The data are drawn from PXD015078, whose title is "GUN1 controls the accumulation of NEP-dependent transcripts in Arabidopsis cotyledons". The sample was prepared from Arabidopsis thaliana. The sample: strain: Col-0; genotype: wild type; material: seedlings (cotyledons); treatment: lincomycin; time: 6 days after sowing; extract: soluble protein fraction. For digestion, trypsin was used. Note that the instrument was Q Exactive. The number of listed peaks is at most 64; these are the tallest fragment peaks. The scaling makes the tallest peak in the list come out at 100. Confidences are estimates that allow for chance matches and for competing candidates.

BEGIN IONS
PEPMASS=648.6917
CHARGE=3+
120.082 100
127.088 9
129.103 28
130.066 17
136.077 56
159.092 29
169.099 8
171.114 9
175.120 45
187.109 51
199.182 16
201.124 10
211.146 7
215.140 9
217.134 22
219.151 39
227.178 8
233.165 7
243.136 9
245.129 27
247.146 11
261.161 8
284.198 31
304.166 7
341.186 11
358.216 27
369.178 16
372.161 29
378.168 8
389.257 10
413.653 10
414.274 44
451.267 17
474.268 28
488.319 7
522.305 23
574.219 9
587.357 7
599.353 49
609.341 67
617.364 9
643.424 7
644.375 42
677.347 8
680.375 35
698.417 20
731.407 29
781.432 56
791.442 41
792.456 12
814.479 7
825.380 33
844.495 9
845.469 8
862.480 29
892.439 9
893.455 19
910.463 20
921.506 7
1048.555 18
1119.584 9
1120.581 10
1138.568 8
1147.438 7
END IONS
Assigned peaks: 120.08: imm. F | 136.08: imm. Y | 171.11: b2+ | 175.12: y1+ | 284.20: b3+ | 378.17: VYD internal | 451.27: y3+ | 522.31: y4+ | 609.34: y5+ | 643.42: b6+ | 680.38: y6+ | 781.43: y7+ | 892.44: y8-H2O+ | 910.46: y8+ | 921.51: b8+ | 1120.58: y10-H2O+ | 1138.57: y10+
Top candidate: LGLLFVYDLETASAIYR (very high, 99%)
Theoretical neutral mass: 1943.0404 Da; Precursor error: +6.6 ppm; Bond coverage: 12 of 16; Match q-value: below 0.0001; Residues the ladder does not order: L1-G2, L4-V6, I15-Y16